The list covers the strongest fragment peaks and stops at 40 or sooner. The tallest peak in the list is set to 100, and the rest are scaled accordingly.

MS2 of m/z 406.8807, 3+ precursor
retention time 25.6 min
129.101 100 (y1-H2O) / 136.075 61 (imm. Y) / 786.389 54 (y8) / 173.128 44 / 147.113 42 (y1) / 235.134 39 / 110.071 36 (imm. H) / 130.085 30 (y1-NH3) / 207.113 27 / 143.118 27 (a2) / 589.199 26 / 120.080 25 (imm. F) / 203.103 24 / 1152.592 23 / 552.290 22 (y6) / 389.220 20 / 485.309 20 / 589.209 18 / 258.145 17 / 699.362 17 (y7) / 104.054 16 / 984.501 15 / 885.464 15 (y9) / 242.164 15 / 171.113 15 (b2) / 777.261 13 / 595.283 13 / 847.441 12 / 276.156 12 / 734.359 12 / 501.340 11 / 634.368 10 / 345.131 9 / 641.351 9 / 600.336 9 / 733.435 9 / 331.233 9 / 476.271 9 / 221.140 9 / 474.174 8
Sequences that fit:
1) VAYVSFGPHGGK [99%]
Chemical formula: C57H83N15O15
Theoretical neutral mass: 1217.6193 Da
Precursor error: +0.8 ppm
Matched intensity: 49%
Cleavages seen: 6 of 11
Protein: Large ribosomal subunit protein eL14 (EOD39_2578, A0A444U046)
Observed mass: 1217.620 Da
Order not shown by the fragments: V1-A2, G7-G11

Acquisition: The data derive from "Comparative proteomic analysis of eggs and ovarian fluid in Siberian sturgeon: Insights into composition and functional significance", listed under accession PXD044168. The sample derives from Acipenser baerii. Comparative proteomic study of eggs and ovarian fluid collected from the same five hormonally stimulated Siberian sturgeon females in the spawning season. The aim was to characterise the protein composition of both materials and identify differentially abundant proteins and their functions. Digest: trypsin. MS used: Orbitrap Exploris 480.